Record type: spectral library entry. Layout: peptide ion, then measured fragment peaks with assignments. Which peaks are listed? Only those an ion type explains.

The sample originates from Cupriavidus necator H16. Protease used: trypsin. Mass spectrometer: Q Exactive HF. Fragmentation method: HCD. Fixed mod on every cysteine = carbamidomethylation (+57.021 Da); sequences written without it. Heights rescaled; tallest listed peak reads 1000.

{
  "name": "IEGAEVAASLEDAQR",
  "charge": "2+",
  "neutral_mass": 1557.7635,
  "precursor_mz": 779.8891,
  "mz_values": [129.066,171.114,175.119,187.071,200.104,201.087,201.123,212.103,215.139,229.119,230.114,242.151,243.134,258.109,282.144,300.155,303.178,329.182,343.198,353.183,357.177,371.193,374.215,387.151,436.221,472.242,482.224,489.242,500.235,581.294,599.304,618.284,670.341,731.369,741.379,810.400,818.401,871.425,889.438,942.467,960.475,1041.533,1059.544,1170.577,1188.586,1259.623,1298.630,1316.646,1427.677,1445.689],
  "intensity_values": [52,19,77,20,14,47,24,26,229,31,12,12,225,167,20,278,31,28,88,16,84,109,133,144,18,53,29,96,101,20,53,121,30,129,15,13,444,20,594,27,1000,12,407,24,275,50,13,305,14,24],
  "assignment": ["int GA","int VA","y1","int EG","int AQ","int AE","int SL","int AAS-H2O","a2","int EV","int AAS","int VAA","b2","int EGA","b3-H2O","b3","y2","int VAAS","a4","b4-H2O","int GAEV","b4","y3","int EGAE","y8-H2O^2","a5","b5-H2O","y4","b5","b6-H2O","b6","y5","b7","y6","b8","b9-H2O","y7","y8-H2O","y8","y9-H2O","y9","y10-H2O","y10","y11-H2O","y11","y12","y13-H2O","y13","y14-H2O","y14"]
}
Estimated confidence: 0.99

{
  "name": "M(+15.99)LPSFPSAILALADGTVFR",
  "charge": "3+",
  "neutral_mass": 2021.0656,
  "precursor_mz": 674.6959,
  "mz_values": [157.134,158.092,167.082,175.119,185.092,185.128,197.129,199.181,201.123,227.175,233.132,238.118,256.129,261.127,298.212,300.155,305.160,314.150,322.187,332.161,358.180,369.213,369.250,404.229,421.256,427.201,445.211,466.749,482.297,516.245,522.304,553.334,561.312,564.284,574.269,579.325,587.281,592.280,676.340,677.327,694.351,715.903,747.378,758.354,765.389,776.357,783.403,819.406,829.391,847.401,860.464,878.472,896.489,931.496,932.492,942.474,949.510,960.485,1044.583,1055.562,1062.594,1073.568,1080.605,1126.592,1144.607,1175.673,1430.797],
  "intensity_values": [140,14,52,124,33,132,18,22,16,30,631,23,36,251,48,25,48,65,100,43,29,48,15,17,59,15,21,18,45,43,67,66,29,32,96,692,50,94,25,21,665,16,49,65,1000,26,48,32,107,499,36,628,41,36,55,75,612,433,18,15,249,44,18,19,85,38,55],
  "assignment": ["int AI-CO","y1-NH3","int PS-H2O","y1","int PS","int AI","b2-CH4SO","int IL-CO","int TV","int IL","a2","int PSA-H2O","int PSA","b2","int AIL","int LAD","y2-NH3","int PSF-H2O","y2","int PSF","b3","int PSAI","int AILA","y3-NH3","y3","b4-H2O","b4","y9-NH3^2","int PSAIL","int PSFPS","y4","int PSAILA","y5-H2O","a5","b5-H2O","y5","int PSFPSA","b5","y6-H2O","y6-NH3","y6","y14^2","y7-H2O","b7-H2O","y7","b7","b8-CH4SO","a8","b8-H2O","b8","y8-H2O","y8","b9-CH4SO","y9-H2O","y9-NH3","b9-H2O","y9","b9","y10-H2O","b10-H2O","y10","b10","b11-CH4SO","b11-H2O","b11","y11","y14"]
}
Estimated confidence: 0.99

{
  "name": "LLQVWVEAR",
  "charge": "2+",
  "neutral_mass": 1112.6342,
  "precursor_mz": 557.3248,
  "mz_values": [84.045,86.097,101.071,102.055,158.092,159.092,173.092,175.119,199.181,200.140,201.087,211.108,227.175,228.134,229.118,229.130,242.150,246.156,258.160,286.155,300.154,322.164,327.239,330.677,341.218,355.234,358.172,375.199,397.187,414.213,415.198,426.308,435.235,444.240,454.303,474.267,643.322,660.347,759.415,869.463,870.448,887.474,1000.557],
  "intensity_values": [209,1000,473,35,14,92,19,107,680,149,17,29,276,81,13,12,140,254,28,41,21,43,13,47,45,312,15,192,52,12,13,18,285,13,37,271,21,788,590,24,123,520,56],
  "assignment": ["E-H2O immonium","L/I immonium","Q immonium","E immonium","y1-NH3","W immonium","int EA-CO","y1","a2","int QV-CO","int EA","int VE-H2O","b2","int QV","int VE","y2-NH3","int LQ","y2","int VW-CO","int VW","int VEA","y5-NH3^2","a3","y5^2","int LQV","b3","y3-NH3","y3","int WVE-H2O","int QVW","int WVE","a4","y7-H2O^2","y7^2","b4","y4","y5-NH3","y5","y6","y7-H2O","y7-NH3","y7","y8"]
}
Estimated confidence: 0.99

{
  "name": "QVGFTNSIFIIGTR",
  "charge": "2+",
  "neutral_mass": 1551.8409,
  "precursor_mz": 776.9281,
  "mz_values": [120.081,158.092,175.119,177.102,183.113,200.140,201.123,202.082,205.097,210.124,211.108,216.097,228.134,231.113,249.123,267.145,268.128,276.167,285.119,285.156,288.134,303.131,306.145,316.161,333.188,404.230,414.214,415.197,429.245,432.223,446.272,515.261,516.245,533.274,559.356,629.303,630.289,654.357,706.424,716.334,717.321,767.922,819.509,829.422,830.411,906.541,976.488,977.481,1002.571,1003.559,1020.584,1089.573,1103.620,1104.608,1121.632,1202.653,1268.699,1307.714,1308.700,1325.722,1424.794],
  "intensity_values": [666,11,144,133,353,829,17,21,32,187,116,29,301,20,35,88,47,33,24,160,68,36,45,25,449,40,57,119,25,34,348,27,144,11,233,20,29,10,543,20,89,907,231,22,21,347,24,26,19,57,471,30,26,98,603,15,131,27,39,1000,44],
  "assignment": ["F immonium","y1-NH3","y1","int GF-CO","int SI-H2O","a2","int SI","int NS","int GF","b2-H2O","b2-NH3","int TN","b2","int FT-H2O","int FT","b3-H2O","b3-NH3","y2","int TNS-H2O","b3","int GFT-H2O","int TNS","int GFT","y3-NH3","y3","a4","b4-H2O","b4-NH3","y4-NH3","b4","y4","b5-H2O","b5-NH3","b5","y5","b6-H2O","b6-NH3","y12-H2O^2","y6","b7-H2O","b7-NH3","precursor-H2O^2","y7","b8-H2O","b8-NH3","y8","b9-H2O","b9-NH3","y9-H2O","y9-NH3","y9","b10-H2O","y10-H2O","y10-NH3","y10","b11-H2O","y11","y12-H2O","y12-NH3","y12","y13"]
}
Estimated confidence: 0.99